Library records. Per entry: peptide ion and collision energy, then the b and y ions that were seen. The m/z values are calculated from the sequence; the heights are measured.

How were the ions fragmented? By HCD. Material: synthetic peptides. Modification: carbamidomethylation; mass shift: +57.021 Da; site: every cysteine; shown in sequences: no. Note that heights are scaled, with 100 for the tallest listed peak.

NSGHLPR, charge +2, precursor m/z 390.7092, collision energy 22
175.119=6 (y1)
202.082=36 (b2)
259.104=4 (b3)
261.661=45 (y4++)
272.172=59 (y2)
290.172=79 (y5++)
333.688=100 (y6++)
385.256=50 (y3)
396.163=24 (b4)
509.247=21 (b5)
522.315=33 (y4)
579.336=74 (y5)
666.368=13 (y6)

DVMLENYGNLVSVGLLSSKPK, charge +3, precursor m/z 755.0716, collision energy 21
215.103=36 (b2)
244.166=1 (y2)
346.143=48 (b3)
459.227=19 (b4)
588.270=12 (b5)
671.409=2 (y13++)
699.919=28 (y14++)
702.313=3 (b6)
781.451=18 (y15++)
838.473=54 (y16++)
865.376=4 (b7)
902.994=100 (y17++)
959.536=75 (y18++)
1015.615=2 (y10)
1025.056=50 (y19++)

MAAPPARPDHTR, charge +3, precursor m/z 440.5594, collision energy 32
175.119=25 (y1)
203.085=36 (b2)
207.116=6 (y3++)
274.122=10 (b3)
276.167=1 (y2)
396.713=1 (b8++)
413.226=45 (y3)
426.725=2 (y7++)
475.252=63 (y8++)
523.778=100 (y9++)
528.253=1 (y4)
559.297=74 (y10++)
594.815=78 (y11++)
625.305=11 (y5)
949.496=1 (y8)

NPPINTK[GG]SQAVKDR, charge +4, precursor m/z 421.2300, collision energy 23
175.119=2 (y1)
212.103=5 (b2)
290.146=1 (y2)
349.196=1 (y8+++)
358.706=2 (y6++)
382.879=12 (y9+++)
402.222=48 (y7++)
418.241=3 (y3)
420.893=5 (y10+++)
422.240=3 (b4)
458.588=5 (y11+++)
490.939=100 (y12+++)
523.291=63 (y8++)
536.283=4 (b5)
573.815=6 (y9++)
588.346=3 (y5)
630.836=12 (y10++)
687.378=4 (y11++)
735.905=1 (y12++)

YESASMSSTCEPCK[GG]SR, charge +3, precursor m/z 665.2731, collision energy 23
175.119=2 (y1)
262.151=3 (y2)
293.113=31 (b2)
380.145=5 (b3)
381.190=10 (y5++)
451.182=2 (b4)
576.250=8 (y8++)
619.766=5 (y9++)
663.282=11 (y10++)
728.802=9 (y11++)
761.372=32 (y5)
772.319=26 (y12++)
807.837=11 (y13++)
851.353=100 (y14++)
890.415=6 (y6)
915.874=11 (y15++)
1050.446=4 (y7)
1151.493=4 (y8)
1238.525=3 (y9)
1325.557=2 (y10)

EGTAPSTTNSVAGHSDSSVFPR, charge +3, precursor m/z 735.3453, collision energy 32
175.119=7 (y1)
187.071=10 (b2)
272.172=14 (y2)
288.119=29 (b3)
359.156=4 (b4)
419.240=14 (y3)
516.249=12 (y9++)
580.278=11 (y11++)
605.341=7 (y5)
673.328=7 (y13++)
692.373=22 (y6)
730.350=14 (y14++)
780.874=14 (y15++)
807.400=15 (y7)
831.398=23 (y16++)
874.914=38 (y17++)
894.432=37 (y8)
923.440=100 (y18++)
958.958=5 (y19++)
1031.490=21 (y9)
1088.512=40 (y10)
1159.549=56 (y11)
1258.617=14 (y12)
1345.650=14 (y13)
1459.692=8 (y14)

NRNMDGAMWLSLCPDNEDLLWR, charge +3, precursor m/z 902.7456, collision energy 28
175.119=11 (y1)
361.198=7 (y2)
538.724=18 (b9++)
579.283=17 (y9++)
587.366=6 (y4)
595.266=4 (b10++)
631.262=5 (b5)
638.782=6 (b11++)
659.298=16 (y10++)
702.393=5 (y5)
759.320=12 (b7)
831.436=6 (y6)
890.361=47 (b8)
945.479=6 (y7)
1060.506=10 (y8)
1076.440=19 (b9)
1157.559=100 (y9)
1189.524=13 (b10)
1276.556=8 (b11)
1317.589=39 (y10)
1389.640=10 (b12)
1430.673=10 (y11)
1517.705=15 (y12)
1549.671=9 (b13)

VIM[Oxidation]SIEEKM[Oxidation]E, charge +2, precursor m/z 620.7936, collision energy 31
148.060=7 (y1)
213.160=82 (b2)
295.096=48 (y2)
360.195=53 (b3)
423.191=59 (y3)
447.227=12 (b4)
514.717=32 (y8++)
552.233=53 (y4)
571.259=24 (y9++)
681.276=87 (y5)
794.360=42 (y6)
818.396=11 (b7)
881.392=93 (y7)
1028.427=100 (y8)

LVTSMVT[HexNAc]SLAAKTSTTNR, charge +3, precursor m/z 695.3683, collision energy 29
175.119=7 (y1)
213.160=100 (b2)
314.207=10 (b3)
532.280=32 (b5)
578.289=9 (y5)
631.348=21 (b6)
679.337=51 (y6)
776.912=12 (y13++)
807.432=53 (y7)
842.433=10 (y14++)
878.469=55 (y8)
936.473=64 (y16++)
949.506=69 (y9)
1062.590=24 (y10)
1149.622=25 (y11)

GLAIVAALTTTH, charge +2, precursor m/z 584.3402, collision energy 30
156.077=18 (y1)
171.113=35 (b2)
242.150=100 (b3)
257.124=17 (y2)
355.234=38 (b4)
358.172=17 (y3)
407.227=3 (y8++)
454.302=9 (b5)
459.220=25 (y4)
572.304=18 (y5)
596.377=5 (b7)
643.341=35 (y6)
714.378=71 (y7)
813.446=79 (y8)
926.531=14 (y9)
997.568=13 (y10)